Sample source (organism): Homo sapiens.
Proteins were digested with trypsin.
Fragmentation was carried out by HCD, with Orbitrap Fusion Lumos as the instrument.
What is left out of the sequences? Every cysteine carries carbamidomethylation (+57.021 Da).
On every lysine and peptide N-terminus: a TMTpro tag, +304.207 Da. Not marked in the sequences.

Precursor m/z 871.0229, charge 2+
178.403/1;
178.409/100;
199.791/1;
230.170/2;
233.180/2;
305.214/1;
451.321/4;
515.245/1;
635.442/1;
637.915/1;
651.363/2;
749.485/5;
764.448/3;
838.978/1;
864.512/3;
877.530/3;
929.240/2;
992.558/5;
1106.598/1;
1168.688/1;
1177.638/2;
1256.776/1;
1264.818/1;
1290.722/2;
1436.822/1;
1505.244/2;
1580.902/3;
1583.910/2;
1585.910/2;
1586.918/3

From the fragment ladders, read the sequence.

Precursor record: m/z 871.0229 | charge 2+ | neutral mass 1740.031 Da.

y ions in order from the C-terminus, measured from water plus a proton (19.018):
y1 451.321: +432.303 = K(+304.21)
y3 635.442: +184.121 = perhaps A + L/I (order unknown)
y4 749.485: +114.043 = N
y5 864.512: +115.027 = maybe D
Mass difference, last y ion to MH+: 876.53 = an unresolved gap

b series, read from the N-terminus, starting from a proton (1.007):
b ion 651.363: +650.356 = an unresolved gap
b ion 764.448: +113.085 = L/I
b ion 877.530: +113.082 = L/I
b ion 992.558: +115.028 = maybe D
b ion 1106.598: +114.040 = N
b ion 1177.638: +71.040 = A
b ion 1290.722: +113.084 = L/I
Delta (MH+ - H2O - last b): 432.31 = K(+304.21)

Putting the steps together: <650.356>LL<115.028>NALK. This is not a full sequence. Any L could be I.

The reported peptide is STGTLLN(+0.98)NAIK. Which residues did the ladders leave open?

650.356 Da is (+304.21)-STGT, whose residues add up to 650.356.
115.028 Da is N(+0.98), whose residues add up to 115.027.
The whole peptide comes to 1740.028 Da, against 1740.031 measured.

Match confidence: confident, 99%
Fragment matches: 305.21: cleaved tag; 451.32: y1; 635.44: y3; 651.36: b4; 749.49: y4; 764.45: b5; 864.51: y5; 877.53: b6; 992.56: b7; 1106.60: b8; 1177.64: b9; 1290.72: b10